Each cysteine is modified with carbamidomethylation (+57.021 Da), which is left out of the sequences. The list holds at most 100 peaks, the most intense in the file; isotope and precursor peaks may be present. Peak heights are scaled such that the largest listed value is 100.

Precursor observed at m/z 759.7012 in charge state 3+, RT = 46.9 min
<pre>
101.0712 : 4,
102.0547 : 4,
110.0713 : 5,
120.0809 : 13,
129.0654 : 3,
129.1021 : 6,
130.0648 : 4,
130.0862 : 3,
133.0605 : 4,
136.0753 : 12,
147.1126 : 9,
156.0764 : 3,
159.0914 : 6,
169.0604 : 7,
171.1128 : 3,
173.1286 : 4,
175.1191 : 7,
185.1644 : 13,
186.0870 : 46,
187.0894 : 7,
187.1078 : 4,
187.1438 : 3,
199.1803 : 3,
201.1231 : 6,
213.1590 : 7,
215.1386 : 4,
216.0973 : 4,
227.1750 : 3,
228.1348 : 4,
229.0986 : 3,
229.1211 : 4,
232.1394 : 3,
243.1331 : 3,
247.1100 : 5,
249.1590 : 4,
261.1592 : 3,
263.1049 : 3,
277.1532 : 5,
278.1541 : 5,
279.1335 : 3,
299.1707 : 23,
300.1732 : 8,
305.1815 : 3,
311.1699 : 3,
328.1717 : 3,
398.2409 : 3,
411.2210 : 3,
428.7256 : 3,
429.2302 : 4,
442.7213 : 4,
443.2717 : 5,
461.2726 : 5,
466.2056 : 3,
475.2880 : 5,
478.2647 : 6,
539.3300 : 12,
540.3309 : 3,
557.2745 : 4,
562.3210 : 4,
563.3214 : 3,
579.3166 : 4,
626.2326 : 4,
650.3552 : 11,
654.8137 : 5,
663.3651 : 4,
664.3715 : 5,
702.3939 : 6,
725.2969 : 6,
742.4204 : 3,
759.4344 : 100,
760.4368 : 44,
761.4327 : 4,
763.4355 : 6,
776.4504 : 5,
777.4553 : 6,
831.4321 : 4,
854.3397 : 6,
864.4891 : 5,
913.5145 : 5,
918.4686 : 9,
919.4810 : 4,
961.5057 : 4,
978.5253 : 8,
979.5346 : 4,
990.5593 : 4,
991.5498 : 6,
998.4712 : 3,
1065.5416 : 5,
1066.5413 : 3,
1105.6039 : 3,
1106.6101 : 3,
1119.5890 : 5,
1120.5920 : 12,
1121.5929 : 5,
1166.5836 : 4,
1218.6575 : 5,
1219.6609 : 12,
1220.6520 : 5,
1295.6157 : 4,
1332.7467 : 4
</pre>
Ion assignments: 147.1126 [y1 +K]; 278.1541 [y2 +M]; 478.2647 [y4 +SL]; 579.3166 [y5 +T]; 650.3552 [y6 +A]; 763.4355 [y7 +I]; 864.4891 [y8 +T]; 978.5253 [y9 +N]; 466.2056 [b5]; 626.2326 [b6 +C]; 725.2969 [b7 +V]; 854.3397 [b8 +E]; 129.1021 [y1-H2O]; 130.0862 [y1-NH3]; 961.5057 [y9-NH3]; 1218.6575 [y12-NH3]; 102.0547 [immonium E]; 110.0713 [immonium H]; 979.5346 [y9 isotope]
Sequences that fit:
1. AAHDACVETSGSLNTIATSLMK, probability 99%
Mods: only the fixed ones
Formula: C93H157N27O35S2
Mass error: +1.8 ppm
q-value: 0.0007

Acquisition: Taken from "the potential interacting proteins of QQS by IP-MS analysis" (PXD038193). The specimen is from Arabidopsis thaliana. The study looks for proteins that interact with QQS in Arabidopsis anthers at flower stages 12-15. Anthers from plants overexpressing tagged QQS (35S:QQS-Flag or 35S:QQS-GFP) and from wild type were immunoprecipitated with anti-FLAG or anti-GFP and analysed by MS. Wild type serves as the background control for each tag. Experimental condition: material: anthers; time: flower stage 12-15; genotype: QQS overexpression (35S:QQS-Flag); extract: anti-FLAG immunoprecipitation. Peptides were produced with trypsin as the protease. Instrument: LTQ; fragmentation: HCD.